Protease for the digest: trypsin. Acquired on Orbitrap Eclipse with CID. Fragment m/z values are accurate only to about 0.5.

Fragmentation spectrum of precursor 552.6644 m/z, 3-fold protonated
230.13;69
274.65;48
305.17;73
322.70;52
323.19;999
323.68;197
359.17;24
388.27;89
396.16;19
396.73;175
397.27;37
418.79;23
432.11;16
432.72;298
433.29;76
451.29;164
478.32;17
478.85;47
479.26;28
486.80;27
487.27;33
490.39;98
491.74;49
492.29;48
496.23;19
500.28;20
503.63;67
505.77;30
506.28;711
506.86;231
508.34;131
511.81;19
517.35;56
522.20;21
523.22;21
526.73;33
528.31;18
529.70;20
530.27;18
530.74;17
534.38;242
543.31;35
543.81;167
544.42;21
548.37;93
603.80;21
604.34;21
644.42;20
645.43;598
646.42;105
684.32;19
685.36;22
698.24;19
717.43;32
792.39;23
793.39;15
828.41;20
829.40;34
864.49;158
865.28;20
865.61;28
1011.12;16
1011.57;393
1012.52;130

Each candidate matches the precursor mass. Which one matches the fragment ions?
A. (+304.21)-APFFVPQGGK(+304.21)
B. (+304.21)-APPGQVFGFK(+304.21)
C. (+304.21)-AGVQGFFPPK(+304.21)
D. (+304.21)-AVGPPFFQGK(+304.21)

Final answer: C, (+304.21)-AGVQGFFPPK(+304.21).

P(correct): 99%
Fragment matches:
y2^2	274.65
y3^2	323.19
b5^2	359.17
y4^2	396.73
b6^2	432.72
y1	451.29
b7^2	506.28
y2	548.37
y3	645.43
y3 iso1	646.42
b5	717.43
y4	792.39
b6	864.49
b7	1011.57
b7 iso1	1012.52